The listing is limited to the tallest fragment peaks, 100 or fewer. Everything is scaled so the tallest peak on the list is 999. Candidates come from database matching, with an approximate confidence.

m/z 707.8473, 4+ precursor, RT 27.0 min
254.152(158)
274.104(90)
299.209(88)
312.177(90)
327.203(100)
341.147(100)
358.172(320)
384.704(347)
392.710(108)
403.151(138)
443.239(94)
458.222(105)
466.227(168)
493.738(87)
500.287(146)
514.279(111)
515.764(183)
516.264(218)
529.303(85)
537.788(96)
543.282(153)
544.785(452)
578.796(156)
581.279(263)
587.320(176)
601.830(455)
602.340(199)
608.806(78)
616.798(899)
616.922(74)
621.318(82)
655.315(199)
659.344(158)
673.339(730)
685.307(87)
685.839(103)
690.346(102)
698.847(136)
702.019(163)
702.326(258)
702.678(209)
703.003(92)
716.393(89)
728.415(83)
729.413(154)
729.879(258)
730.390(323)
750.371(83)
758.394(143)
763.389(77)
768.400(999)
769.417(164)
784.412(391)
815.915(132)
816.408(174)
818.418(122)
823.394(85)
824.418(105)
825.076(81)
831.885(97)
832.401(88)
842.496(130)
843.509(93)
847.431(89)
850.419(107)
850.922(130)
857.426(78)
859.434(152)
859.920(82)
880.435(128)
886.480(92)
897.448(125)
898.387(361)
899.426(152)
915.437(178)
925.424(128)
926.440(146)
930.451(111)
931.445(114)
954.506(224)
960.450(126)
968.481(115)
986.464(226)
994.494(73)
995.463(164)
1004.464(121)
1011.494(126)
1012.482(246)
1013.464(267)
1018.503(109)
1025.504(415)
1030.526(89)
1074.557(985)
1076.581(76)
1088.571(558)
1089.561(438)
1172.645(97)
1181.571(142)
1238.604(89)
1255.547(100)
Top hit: ATQDIHGAHVMALLGDSVTTDHISPAGN [confident]
Formula: C119H190N36O42S; Bonds covered: 14 of 27; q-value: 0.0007; Source protein: Aconitate hydratase (acnA, Q1DCK3); Organism: Myxococcus xanthus; Measured neutral mass: 2827.360 Da; Stretches of unproven order: A1-G7, A8-H9, T19-S24, P25-A26
Labelled peaks:
b12(2+): 616.798
b13(2+): 673.339
y4: 358.172
b10-NH3: 1013.464
b11(2+): 581.279
b14(2+): 729.879
y10: 1012.482
b10(2+) iso1: 516.264
y21(3+): 702.678
b10(2+): 515.764
b9(2+): 466.227
y10-NH3: 995.463
b27(3+): 899.426
b17(2+): 859.434
b15(2+): 758.394
b16(2+): 815.915
b17-NH3(2+): 850.922
b26(3+): 880.435
b9: 931.445
b17-H2O(2+): 850.419
b24(3+): 824.418
y4-NH3: 341.147
b10: 1030.526

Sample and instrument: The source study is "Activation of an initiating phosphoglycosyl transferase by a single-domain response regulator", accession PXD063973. Derived from Myxococcus xanthus DK 1622. Recorded for this sample: strain: DK1622 background; material: cells. Enzymatic digestion was performed using trypsin. Spectra were acquired by HCD fragmentation; the instrument was Orbitrap Exploris 480.